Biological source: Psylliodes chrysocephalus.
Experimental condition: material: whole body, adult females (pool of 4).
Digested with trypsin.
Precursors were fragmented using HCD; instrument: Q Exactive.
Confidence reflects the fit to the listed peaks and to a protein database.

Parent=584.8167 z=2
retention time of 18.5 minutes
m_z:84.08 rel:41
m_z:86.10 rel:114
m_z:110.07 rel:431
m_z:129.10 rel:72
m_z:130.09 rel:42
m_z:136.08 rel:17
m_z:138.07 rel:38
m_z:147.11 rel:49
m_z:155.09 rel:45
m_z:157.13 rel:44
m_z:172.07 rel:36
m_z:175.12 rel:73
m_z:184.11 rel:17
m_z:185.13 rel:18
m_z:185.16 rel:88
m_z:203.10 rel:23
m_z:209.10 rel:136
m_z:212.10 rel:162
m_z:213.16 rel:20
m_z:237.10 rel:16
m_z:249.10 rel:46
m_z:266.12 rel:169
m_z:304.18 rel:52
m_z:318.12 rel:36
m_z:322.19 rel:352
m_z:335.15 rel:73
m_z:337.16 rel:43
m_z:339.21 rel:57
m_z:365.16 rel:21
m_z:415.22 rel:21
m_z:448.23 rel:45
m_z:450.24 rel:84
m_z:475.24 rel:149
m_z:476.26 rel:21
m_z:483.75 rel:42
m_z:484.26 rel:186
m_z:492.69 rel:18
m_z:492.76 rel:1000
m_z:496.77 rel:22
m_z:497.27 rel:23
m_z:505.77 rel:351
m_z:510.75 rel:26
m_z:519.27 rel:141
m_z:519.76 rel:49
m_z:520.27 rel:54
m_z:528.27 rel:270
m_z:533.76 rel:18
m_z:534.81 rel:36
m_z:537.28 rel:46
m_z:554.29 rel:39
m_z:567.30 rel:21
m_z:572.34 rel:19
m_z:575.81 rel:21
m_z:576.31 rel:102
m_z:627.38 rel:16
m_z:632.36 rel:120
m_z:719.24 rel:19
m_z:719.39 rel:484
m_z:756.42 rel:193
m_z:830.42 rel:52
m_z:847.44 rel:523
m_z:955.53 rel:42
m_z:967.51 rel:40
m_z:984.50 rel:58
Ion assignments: y1 +R 175.12, y2 +C[+57.0215] 335.15, y3 +I 448.23, y4 +A 519.27, y5 +L 632.36, y6 +S 719.39, y7 +Q 847.44, y8 +H 984.50, y8^2 492.76, y9^2 +A 528.27, b2 +IA 185.13, b3 +H 322.19, b4 +Q 450.24, b5 +S 537.28, y2-17 318.12, y7-17 830.42, y7-18^2 415.22, y8-18^2 483.75, y9-17^2 519.76, b3-18 304.18, a2 157.13, precursor-18^2 575.81, precursor-17^2 576.31, AH internal 209.10, HQ internal 266.12, AHQ internal 337.16, imm L/I 86.10, imm H 110.07, y9-17^2 M+1 520.27
ID: IAHQSLAIC[+57.0215]R
Posterior probability: 0.99
Molecular formula: C49H85N17O14S; Precursor mass error: +0.5 ppm; Intensity explained: 70%; Backbone bonds with an ion: 9 of 9; Stretches of unproven order: none